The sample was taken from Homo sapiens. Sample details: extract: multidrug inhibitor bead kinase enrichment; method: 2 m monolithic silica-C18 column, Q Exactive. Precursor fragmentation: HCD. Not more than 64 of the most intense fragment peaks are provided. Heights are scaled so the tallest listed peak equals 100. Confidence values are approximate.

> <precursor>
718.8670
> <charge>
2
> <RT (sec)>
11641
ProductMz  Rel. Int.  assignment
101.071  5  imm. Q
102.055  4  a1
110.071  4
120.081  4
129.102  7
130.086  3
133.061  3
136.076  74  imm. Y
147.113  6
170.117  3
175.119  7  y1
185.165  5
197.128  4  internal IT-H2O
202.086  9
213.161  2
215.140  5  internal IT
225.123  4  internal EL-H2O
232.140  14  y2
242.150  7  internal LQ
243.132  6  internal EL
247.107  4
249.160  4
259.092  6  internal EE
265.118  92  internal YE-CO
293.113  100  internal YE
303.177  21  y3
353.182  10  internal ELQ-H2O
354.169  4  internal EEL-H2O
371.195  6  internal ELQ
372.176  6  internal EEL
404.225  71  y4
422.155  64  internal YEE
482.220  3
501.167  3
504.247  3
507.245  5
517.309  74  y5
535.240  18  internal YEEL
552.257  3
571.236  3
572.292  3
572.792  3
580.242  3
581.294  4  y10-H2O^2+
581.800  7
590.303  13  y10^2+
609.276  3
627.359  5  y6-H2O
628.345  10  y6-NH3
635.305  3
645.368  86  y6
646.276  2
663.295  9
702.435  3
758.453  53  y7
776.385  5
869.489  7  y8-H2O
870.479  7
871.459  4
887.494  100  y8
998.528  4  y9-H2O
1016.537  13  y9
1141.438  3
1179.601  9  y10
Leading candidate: [Acetyl]-SKYEELQITAGR, medium, 80% or SK[Acetyl]YEELQITAGR, very low, 5%
Localization is not certain.
Taxon: Homo sapiens